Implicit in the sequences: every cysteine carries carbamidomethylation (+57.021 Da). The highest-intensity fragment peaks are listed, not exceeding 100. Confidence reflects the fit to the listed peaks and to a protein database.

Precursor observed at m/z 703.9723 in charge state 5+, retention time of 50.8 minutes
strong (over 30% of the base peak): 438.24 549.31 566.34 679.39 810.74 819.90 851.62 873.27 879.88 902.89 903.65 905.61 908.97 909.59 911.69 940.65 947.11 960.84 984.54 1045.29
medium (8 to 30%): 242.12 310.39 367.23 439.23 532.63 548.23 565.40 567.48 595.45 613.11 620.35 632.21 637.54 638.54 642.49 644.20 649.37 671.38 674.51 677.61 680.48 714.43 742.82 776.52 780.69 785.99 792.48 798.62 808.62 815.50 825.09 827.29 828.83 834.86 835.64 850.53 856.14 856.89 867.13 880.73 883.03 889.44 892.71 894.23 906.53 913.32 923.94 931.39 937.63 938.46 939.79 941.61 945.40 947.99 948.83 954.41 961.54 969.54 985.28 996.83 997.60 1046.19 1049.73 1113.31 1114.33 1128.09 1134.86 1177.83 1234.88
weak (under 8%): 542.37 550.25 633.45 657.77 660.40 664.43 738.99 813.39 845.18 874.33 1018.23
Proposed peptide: LKKPVAFS[+27.9949]DYIHPVCLPDRETAASLLQAGYK
Est. probability: 0.75
Other contenders: [+27.9949]-LKKPVAFSDYIHPVCLPDRETAASLLQAGYK (0.05)
Localization is not certain.
Matched peaks for the leading candidate: 367.23 (y3 +GYK) | 438.24 (y4 +A) | 566.34 (y5 +Q) | 679.39 (y6 +L) | 792.48 (y7 +L) | 810.74 (y15²⁺) | 867.13 (y16²⁺ +L) | 947.11 (y17²⁺ +C) | 1045.29 (y19²⁺ +PV) | 873.27 (y23³⁺) | 911.69 (y24³⁺ +S[+27.9949]) | 960.84 (y25³⁺ +F) | 242.12 (b2 +LK) | 637.54 (b6) | 714.43 (b12²⁺) | 892.71 (b15²⁺ +PVC) | 879.88 (b23³⁺) | 908.97 (b24³⁺ +S) | 549.31 (y5-NH3 or b5-NH3) | 984.54 (b26³⁺ or y26³⁺) | 439.23 (y4+i) | 567.48 (y5+i) | 680.48 (y6+i)

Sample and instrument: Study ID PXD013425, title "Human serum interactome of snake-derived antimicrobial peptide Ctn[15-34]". Taxonomy: Homo sapiens. Digestion protease: trypsin. The peptide ions were fragmented by CID; the mass spectrometer was LTQ Orbitrap Velos. The fragment scans are low resolution (about ±0.5 m/z).